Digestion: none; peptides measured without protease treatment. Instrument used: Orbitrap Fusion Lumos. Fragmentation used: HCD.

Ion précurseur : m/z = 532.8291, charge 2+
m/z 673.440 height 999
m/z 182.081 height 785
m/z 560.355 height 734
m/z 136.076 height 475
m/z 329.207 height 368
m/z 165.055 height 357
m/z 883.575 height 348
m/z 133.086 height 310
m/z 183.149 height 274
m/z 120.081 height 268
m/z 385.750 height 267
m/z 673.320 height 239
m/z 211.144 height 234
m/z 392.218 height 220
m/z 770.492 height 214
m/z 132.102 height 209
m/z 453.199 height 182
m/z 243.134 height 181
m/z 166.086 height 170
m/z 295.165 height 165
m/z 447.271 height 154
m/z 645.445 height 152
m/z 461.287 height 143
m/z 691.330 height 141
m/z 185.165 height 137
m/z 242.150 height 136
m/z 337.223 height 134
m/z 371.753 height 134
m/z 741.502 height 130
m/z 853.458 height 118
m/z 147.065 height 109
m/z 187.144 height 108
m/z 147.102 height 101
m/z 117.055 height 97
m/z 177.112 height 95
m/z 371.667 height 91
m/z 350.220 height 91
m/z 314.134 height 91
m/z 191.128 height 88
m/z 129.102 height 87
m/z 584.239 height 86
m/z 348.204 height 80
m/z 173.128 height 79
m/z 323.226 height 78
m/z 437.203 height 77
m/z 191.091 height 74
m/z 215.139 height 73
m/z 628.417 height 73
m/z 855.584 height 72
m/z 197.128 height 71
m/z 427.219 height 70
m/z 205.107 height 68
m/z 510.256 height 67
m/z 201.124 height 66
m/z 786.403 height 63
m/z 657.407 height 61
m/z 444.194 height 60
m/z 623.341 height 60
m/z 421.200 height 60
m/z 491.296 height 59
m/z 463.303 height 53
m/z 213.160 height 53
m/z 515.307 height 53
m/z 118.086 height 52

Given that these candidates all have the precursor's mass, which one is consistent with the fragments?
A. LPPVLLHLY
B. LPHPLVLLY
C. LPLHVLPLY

It's C: LPLHVLPLY.

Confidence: 0.99
Interpreted peaks: y1 +Y = 182.081; y2 +L = 295.165; y3 +P = 392.218; b2 +LP = 211.144; b4 +LH = 461.287; b5 +V = 560.355; b6 +L = 673.440; b6 2+ = 337.223; b7 +P = 770.492; b7 2+ = 385.750; b8 +L = 883.575; a2 = 183.149; a6 = 645.445; a8 = 855.584; internal VL-CO = 185.165; internal VL = 213.160; internal PLH = 348.204; internal LHV = 350.220; internal PLHV = 447.271; internal LHVL = 463.303; internal PLHVLP = 657.407; Imm-Y = 136.076